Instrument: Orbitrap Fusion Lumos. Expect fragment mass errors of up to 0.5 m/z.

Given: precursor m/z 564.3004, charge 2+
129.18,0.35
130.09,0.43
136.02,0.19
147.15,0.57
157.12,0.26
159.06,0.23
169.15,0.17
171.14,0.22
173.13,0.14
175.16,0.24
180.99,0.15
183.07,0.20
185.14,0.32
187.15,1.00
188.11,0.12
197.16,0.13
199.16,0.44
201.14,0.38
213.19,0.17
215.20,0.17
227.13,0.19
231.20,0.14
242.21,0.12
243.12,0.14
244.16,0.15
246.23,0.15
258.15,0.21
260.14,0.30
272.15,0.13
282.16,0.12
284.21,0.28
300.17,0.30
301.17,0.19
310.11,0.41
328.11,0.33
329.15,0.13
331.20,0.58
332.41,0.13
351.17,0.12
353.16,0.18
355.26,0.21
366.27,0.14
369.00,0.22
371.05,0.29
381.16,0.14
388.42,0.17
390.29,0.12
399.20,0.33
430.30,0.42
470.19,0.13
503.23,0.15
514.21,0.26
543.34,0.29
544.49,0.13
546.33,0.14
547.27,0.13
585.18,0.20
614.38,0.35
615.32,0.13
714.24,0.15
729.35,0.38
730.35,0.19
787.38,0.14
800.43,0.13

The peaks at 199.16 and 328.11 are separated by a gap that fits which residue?
Gap 128.95: glutamate (E), residue mass 129.04.

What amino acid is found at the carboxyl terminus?
K = lysine.

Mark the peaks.
147.15 y1 +K, 260.14 y2 +L, 331.20 y3 +A, 430.30 y4 +V, 543.34 y5 +L, 272.15 y5 2+, 614.38 y6 +A, 729.35 y7 +D, 800.43 y8 +A, 199.16 b2 +(-nh3)-QS, 328.11 b3 +E, 399.20 b4 +A, 514.21 b5 +D, 585.18 b6 +A, 129.18 y1-H2O, 130.09 y1-NH3, 242.21 y2-H2O, 243.12 y2-NH3, 180.99 b2-H2O, 310.11 b3-H2O, 381.16 b4-H2O, 171.14 a2, 300.17 a3, 544.49 y5 isotope, 615.32 y6 isotope, 730.35 y7 isotope

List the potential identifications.
(-nh3)-QSEADALVALK
How sure: almost certain

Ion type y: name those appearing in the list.
y1, y2, y3, y4, y5, y6, y7 and y8.

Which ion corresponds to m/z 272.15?
For m/z 272.15, the assignment is y5 2+: the last 5 residues (LVALK), charge 2+.

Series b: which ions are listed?
b2, b3, b4, b5 and b6.